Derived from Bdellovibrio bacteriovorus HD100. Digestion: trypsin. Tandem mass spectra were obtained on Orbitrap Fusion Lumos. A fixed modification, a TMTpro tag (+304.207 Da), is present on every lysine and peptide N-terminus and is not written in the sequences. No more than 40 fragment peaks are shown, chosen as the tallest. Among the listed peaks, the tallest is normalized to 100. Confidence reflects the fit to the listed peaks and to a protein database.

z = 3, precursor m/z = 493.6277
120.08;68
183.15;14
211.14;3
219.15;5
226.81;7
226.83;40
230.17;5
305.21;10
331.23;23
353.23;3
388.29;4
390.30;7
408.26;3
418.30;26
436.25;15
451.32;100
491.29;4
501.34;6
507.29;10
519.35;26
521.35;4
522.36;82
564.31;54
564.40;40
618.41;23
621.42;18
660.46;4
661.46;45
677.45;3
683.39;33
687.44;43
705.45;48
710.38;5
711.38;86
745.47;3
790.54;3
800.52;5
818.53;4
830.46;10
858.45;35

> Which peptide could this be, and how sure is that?
MAGFFVAK
Est. probability: 99%

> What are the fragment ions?
m/z 451.32: y1
m/z 711.38: b4
m/z 522.36: y2
m/z 120.08: imm F
m/z 564.31: b3
m/z 858.45: b5
m/z 683.39: a4
m/z 621.42: y3
m/z 436.25: b1
m/z 305.21: intact tag
m/z 507.29: b2
m/z 830.46: a5
m/z 408.26: a1
Further peaks fit a co-eluting peptide: ITVSIPLK, charge 3, m/z 493.66; its peaks: b2 519.35, y2 564.40, b3 618.41, y3 661.46, b4 705.45, b5 818.53